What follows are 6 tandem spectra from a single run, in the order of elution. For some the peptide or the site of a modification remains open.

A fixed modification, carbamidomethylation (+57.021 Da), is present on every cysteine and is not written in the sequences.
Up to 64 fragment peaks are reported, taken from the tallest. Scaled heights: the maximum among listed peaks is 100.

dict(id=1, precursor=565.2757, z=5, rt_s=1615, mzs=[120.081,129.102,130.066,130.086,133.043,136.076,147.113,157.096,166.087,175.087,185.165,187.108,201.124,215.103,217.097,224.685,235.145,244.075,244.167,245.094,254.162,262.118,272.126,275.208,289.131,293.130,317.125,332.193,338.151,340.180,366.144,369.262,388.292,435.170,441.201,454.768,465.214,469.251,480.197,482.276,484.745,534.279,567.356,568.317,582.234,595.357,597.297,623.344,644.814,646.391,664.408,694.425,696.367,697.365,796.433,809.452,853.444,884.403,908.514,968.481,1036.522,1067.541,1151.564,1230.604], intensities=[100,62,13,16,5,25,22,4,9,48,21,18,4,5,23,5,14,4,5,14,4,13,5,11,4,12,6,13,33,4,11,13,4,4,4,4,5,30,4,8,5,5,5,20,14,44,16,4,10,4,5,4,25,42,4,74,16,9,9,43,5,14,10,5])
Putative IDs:
1. LVRPEVDVM(ox)CTAFHDNEET(fo)FLKK, probability 0.85
Mods: oxidation on M9 and formylation on T19
Monoisotopic mass: 2821.3415 Da
Cleavages seen: 13 of 22
Observed mass: 2821.342 Da
Annotation:
m/z 120.081: immonium F
m/z 129.102: y_1-H2O+
m/z 130.086: y_1-NH3+
m/z 133.043: immonium C(cam)
m/z 147.113: y_1+
m/z 185.165: a_2+
m/z 275.208: y_2+
m/z 369.262: b_3+
m/z 388.292: y_3+
m/z 441.201: internal PEVD
m/z 454.768: b_8++
m/z 482.276: internal VRPE
m/z 595.357: b_5+
m/z 644.814: y_10++
m/z 646.391: y_5-H2O+
m/z 664.408: y_5+
m/z 694.425: b_6+
m/z 809.452: b_7+
m/z 884.403: y_14++
m/z 908.514: b_8+
m/z 1036.522: y_8+
m/z 1151.564: y_9+

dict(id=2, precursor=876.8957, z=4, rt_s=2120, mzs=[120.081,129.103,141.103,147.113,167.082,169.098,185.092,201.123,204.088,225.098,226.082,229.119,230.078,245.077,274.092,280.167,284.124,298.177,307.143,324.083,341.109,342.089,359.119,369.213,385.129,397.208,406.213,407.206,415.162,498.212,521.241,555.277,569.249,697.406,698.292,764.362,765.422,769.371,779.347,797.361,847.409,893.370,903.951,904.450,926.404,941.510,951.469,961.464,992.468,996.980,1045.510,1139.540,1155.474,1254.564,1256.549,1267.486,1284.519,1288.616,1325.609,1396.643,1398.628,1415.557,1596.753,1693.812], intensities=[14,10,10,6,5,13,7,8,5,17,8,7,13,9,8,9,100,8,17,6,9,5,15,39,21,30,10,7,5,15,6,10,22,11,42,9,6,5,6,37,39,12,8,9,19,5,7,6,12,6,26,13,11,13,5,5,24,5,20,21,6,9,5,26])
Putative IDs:
1. SHCIAEVENDEMPADLPSLAADFVES(fo)KDVCK, probability 0.90
Mods: formylation on S26
Monoisotopic mass: 3503.5531 Da
Cleavages seen: 25 of 30
Observed mass: 3503.554 Da
Annotation:
m/z 120.081: immonium F
m/z 129.103: y_1-H2O+
m/z 141.103: internal PA-CO
m/z 147.113: y_1+
m/z 167.082: internal PS-H2O
m/z 169.098: internal PA
m/z 185.092: internal PS
m/z 201.123: internal SL
m/z 225.098: b_2+
m/z 229.119: internal EV
m/z 230.078: internal ND
m/z 245.077: internal DE
m/z 280.167: internal LPS-H2O
m/z 284.124: internal PAD
m/z 298.177: internal LPS
m/z 307.143: y_2+
m/z 341.109: internal END-H2O
m/z 359.119: internal END
m/z 369.213: internal PSLA
m/z 385.129: b_3+
m/z 397.208: internal PADL
m/z 406.213: y_3+
m/z 415.162: internal MPAD
m/z 498.212: b_4+
m/z 521.241: y_4+
m/z 555.277: internal PSLAAD
m/z 569.249: b_5+
m/z 698.292: b_6+
m/z 764.362: y_6+
m/z 769.371: a_7+
m/z 779.347: b_7-H2O+
m/z 797.361: b_7+
m/z 847.409: y_15++
m/z 903.951: y_16++
m/z 904.450: y_16++ iso1
m/z 926.404: b_8+
m/z 961.464: y_17++
m/z 992.468: y_8+
m/z 996.980: y_18++
m/z 1045.510: y_19++
m/z 1139.540: y_9+
m/z 1155.474: b_10+
m/z 1254.564: y_10+
m/z 1267.486: b_11-NH3+
m/z 1284.519: b_11+
m/z 1325.609: y_11+
m/z 1396.643: y_12+
m/z 1415.557: b_12+
m/z 1596.753: y_14+
m/z 1693.812: y_15+

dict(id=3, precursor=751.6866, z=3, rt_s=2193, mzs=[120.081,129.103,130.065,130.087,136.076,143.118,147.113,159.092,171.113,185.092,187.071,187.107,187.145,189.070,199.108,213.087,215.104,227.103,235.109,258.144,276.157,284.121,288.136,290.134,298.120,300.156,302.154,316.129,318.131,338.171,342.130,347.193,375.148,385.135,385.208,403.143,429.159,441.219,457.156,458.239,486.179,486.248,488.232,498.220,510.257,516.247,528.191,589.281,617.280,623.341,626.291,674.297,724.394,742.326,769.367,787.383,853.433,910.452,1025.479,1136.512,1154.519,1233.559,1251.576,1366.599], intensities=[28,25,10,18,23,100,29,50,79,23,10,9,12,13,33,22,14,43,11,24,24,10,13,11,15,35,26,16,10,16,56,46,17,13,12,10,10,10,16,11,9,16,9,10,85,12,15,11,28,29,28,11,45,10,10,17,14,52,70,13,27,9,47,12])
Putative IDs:
1. GLEWMGLVDPEDGETIYAEK selected as M+1, probability 0.99
Mods: none
Monoisotopic mass: 2251.0355 Da
Cleavages seen: 17 of 19
Observed mass: 2252.038 Da (M+1 peak)
Annotation:
m/z 129.103: y_1-H2O+
m/z 130.087: y_1-NH3+
m/z 136.076: immonium Y
m/z 143.118: a_2+
m/z 147.113: y_1+
m/z 159.092: immonium W
m/z 171.113: b_2+
m/z 185.092: internal DP-CO
m/z 187.071: internal GE
m/z 187.107: internal VD-CO
m/z 189.070: internal MG
m/z 199.108: internal PE-CO
m/z 213.087: internal DP
m/z 215.104: internal VD
m/z 227.103: internal PE
m/z 235.109: internal YA
m/z 258.144: y_2-H2O+
m/z 276.157: y_2+
m/z 288.136: internal EW-CO
m/z 298.120: internal EW-H2O
m/z 300.156: b_3+
m/z 302.154: internal MGL
m/z 316.129: internal EW
m/z 342.130: internal DPE
m/z 347.193: y_3+
m/z 375.148: internal WMG
m/z 385.208: internal GLVD
m/z 403.143: internal DGET
m/z 457.156: internal DPED
m/z 488.232: internal WMGL
m/z 510.257: y_4+
m/z 528.191: internal PEDGE
m/z 589.281: a_5+
m/z 617.280: b_5+
m/z 623.341: y_5+
m/z 626.291: y_11++
m/z 674.297: b_6+
m/z 724.394: y_6+
m/z 769.367: b_7-H2O+
m/z 787.383: b_7+
m/z 853.433: y_7+
m/z 910.452: y_8+
m/z 1025.479: y_9+
m/z 1136.512: y_10-H2O+
m/z 1154.519: y_10+
m/z 1233.559: y_11-H2O+
m/z 1251.576: y_11+
m/z 1366.599: y_12+

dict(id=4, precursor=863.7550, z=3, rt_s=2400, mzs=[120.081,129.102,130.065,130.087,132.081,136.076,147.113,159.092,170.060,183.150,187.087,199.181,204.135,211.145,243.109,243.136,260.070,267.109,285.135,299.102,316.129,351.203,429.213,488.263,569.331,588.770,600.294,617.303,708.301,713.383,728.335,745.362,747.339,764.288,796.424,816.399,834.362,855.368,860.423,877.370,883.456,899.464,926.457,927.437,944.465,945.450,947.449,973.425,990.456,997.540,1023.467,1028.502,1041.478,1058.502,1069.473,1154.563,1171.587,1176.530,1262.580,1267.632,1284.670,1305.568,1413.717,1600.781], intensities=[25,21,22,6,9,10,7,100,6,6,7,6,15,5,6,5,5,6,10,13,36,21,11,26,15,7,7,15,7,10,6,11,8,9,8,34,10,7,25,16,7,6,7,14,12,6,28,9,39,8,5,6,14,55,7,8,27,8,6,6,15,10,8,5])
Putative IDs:
1. (carb)-SM(ox)GGKEDLIWELLNQAQEHFGK, probability 0.90
Mods: carbamylation on the N-terminus and oxidation on M2
Monoisotopic mass: 2588.2329 Da
Cleavages seen: 15 of 21
Observed mass: 2588.243 Da
Annotation:
m/z 120.081: immonium F
m/z 129.102: y_1-H2O+
m/z 130.087: y_1-NH3+
m/z 147.113: y_1+
m/z 159.092: immonium W
m/z 204.135: y_2+
m/z 243.109: internal NQ
m/z 243.136: internal EL
m/z 260.070: b_2-H2O+
m/z 267.109: internal EH
m/z 285.135: internal HF
m/z 316.129: b_6-H2O++
m/z 351.203: y_3+
m/z 429.213: internal IWE
m/z 488.263: y_4+
m/z 588.770: b_10++
m/z 617.303: y_5+
m/z 728.335: y_6-NH3+
m/z 745.362: y_6+
m/z 764.288: b_7+
m/z 816.399: y_7+
m/z 877.370: b_8+
m/z 926.457: y_8-H2O+
m/z 927.437: y_8-NH3+
m/z 944.465: y_8+
m/z 973.425: b_9-NH3+
m/z 990.456: b_9+
m/z 1041.478: y_9-NH3+
m/z 1058.502: y_9+
m/z 1154.563: y_10-NH3+
m/z 1171.587: y_10+
m/z 1176.530: b_10+
m/z 1267.632: y_11-NH3+
m/z 1284.670: y_11+
m/z 1305.568: b_11+
m/z 1413.717: y_12+

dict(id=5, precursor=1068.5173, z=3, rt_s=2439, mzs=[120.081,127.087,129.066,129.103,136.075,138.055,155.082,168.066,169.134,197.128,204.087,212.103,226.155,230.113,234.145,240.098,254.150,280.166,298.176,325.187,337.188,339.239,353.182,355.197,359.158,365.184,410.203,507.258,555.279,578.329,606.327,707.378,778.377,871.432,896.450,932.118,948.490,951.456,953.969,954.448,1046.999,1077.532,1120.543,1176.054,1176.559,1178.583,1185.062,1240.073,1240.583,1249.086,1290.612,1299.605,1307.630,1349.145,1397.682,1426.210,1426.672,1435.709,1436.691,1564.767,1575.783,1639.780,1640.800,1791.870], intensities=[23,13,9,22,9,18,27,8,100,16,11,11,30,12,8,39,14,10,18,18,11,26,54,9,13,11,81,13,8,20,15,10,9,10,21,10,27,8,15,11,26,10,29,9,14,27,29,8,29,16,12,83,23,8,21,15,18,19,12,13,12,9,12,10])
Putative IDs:
1. (pyro)-EQLGPVTQEFWDNLEKETEGLRQEMSK, probability 0.75
Observed mass: 3202.530 Da
Annotation:
m/z 120.081: immonium F
m/z 127.087: internal GP-CO
m/z 129.103: y_1-H2O+
m/z 155.082: internal GP
m/z 169.134: internal PV-CO
m/z 197.128: internal PV
m/z 212.103: a_2+
m/z 230.113: internal TQ
m/z 234.145: y_2+
m/z 240.098: b_2+
m/z 254.150: internal GPV
m/z 280.166: internal PVT-H2O
m/z 298.176: internal PVT
m/z 325.187: a_3+
m/z 353.182: b_3+
m/z 355.197: internal GPVT
m/z 359.158: internal TQE
m/z 365.184: y_3+
m/z 410.203: b_4+
m/z 507.258: b_5+
m/z 555.279: internal PVTQE
m/z 578.329: a_6+
m/z 606.327: b_6+
m/z 707.378: b_7+
m/z 778.377: y_6+
m/z 896.450: y_15++
m/z 948.490: y_8+
m/z 953.969: y_16++
m/z 1046.999: y_17++
m/z 1077.532: y_9+
m/z 1120.543: y_18++
m/z 1176.054: y_19-H2O++
m/z 1176.559: y_19-NH3++
m/z 1178.583: y_10+
m/z 1185.062: y_19++
m/z 1240.073: y_20-H2O++
m/z 1240.583: y_20-NH3++
m/z 1249.086: y_20++
m/z 1290.612: y_11-NH3+
m/z 1299.605: y_21++
m/z 1307.630: y_11+
m/z 1349.145: y_22++
m/z 1397.682: y_23++
m/z 1426.210: y_24++
m/z 1435.709: y_12+
m/z 1564.767: y_13+
m/z 1639.780: b_14+
m/z 1791.870: y_15+

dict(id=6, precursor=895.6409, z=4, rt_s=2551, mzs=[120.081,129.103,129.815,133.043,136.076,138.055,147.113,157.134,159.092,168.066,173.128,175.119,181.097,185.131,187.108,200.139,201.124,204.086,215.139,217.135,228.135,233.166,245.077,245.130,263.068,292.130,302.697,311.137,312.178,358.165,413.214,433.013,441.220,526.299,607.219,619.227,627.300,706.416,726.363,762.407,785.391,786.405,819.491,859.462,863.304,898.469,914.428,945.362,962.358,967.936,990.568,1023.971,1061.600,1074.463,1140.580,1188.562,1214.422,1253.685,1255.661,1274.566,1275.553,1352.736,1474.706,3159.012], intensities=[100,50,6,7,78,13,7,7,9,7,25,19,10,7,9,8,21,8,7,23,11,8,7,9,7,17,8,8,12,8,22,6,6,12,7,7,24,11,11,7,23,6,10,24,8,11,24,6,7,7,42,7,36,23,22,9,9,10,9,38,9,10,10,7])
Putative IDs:
1. DM(ox)ENLEDVFYQMIDESQSLSLCGMVWEHR selected as M+2, probability 0.90
Mods: oxidation on M2
Monoisotopic mass: 3576.5306 Da
Cleavages seen: 13 of 28
Observed mass: 3578.534 Da (M+2 peak)
Annotation:
m/z 120.081: immonium F
m/z 133.043: immonium C(cam)
m/z 136.076: immonium Y
m/z 159.092: immonium W
m/z 175.119: y_1+
m/z 263.068: b_2+
m/z 312.178: y_2+
m/z 441.220: y_3+
m/z 619.227: b_5+
m/z 627.300: y_4+
m/z 726.363: y_5+
m/z 863.304: b_7+
m/z 914.428: y_7+
m/z 945.362: b_8-NH3+
m/z 1023.971: y_17++
m/z 1074.463: y_8+
m/z 1274.566: y_10+
m/z 1474.706: y_12+

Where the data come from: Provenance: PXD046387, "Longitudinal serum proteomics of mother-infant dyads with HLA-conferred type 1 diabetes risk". organism=Homo sapiens. Serum diluted in 8 M urea, reduced (DTT), alkylated (IAA), trypsin digested, SepPak desalted; 500 ng on EASY-nLC 1200 with 40 cm C18 column, Q Exactive HF, data-dependent top-15 HCD. Sample details: material: serum; clinical group: HLA-conferred type 1 diabetes risk. The protease used was trypsin. Fragmentation was carried out by HCD, with Q Exactive HF as the instrument.